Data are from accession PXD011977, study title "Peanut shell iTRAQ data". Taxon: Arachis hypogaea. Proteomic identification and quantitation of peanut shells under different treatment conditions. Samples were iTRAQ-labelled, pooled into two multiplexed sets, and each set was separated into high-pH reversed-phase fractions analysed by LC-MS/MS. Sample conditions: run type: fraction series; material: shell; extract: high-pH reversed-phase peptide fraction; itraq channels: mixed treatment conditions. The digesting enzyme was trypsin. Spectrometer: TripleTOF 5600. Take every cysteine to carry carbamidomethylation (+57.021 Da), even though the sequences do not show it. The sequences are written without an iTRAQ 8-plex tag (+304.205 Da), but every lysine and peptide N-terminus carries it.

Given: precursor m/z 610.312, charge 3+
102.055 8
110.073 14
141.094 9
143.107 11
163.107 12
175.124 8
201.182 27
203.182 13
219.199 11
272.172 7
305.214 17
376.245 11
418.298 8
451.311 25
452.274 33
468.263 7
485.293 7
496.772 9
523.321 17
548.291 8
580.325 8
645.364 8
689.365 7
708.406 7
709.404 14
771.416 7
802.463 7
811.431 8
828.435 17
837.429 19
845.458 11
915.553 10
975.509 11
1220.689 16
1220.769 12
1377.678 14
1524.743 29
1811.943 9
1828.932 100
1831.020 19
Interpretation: FAGQEFGTTTGRPR (0.99)
Elemental formula: C73[13C]7H125N24[15N]O24
Theoretical neutral mass: 1827.9534 Da
Source protein: Adenylosuccinate synthetase, chloroplastic (PURA, A0A444ZJY2)
Protein positions: 353-366
Protein's organism: Arachis hypogaea
Neutral mass: 1827.914 Da
Order not fixed by the main ion series: G3-Q4, G7-T10, G11-R12, P13-R14
Ions assigned:
- E immonium, 102.055
- y2, 272.172
- cleaved tag, 305.214
- b1, 452.274
- y4-NH3, 468.263
- y4, 485.293
- y9²⁺, 496.772
- b2, 523.321
- b4, 708.406
- y7-NH3, 771.416
- y8-NH3, 828.435
- b5, 837.429
- y8, 845.458
- y9-NH3, 975.509
- y13, 1377.678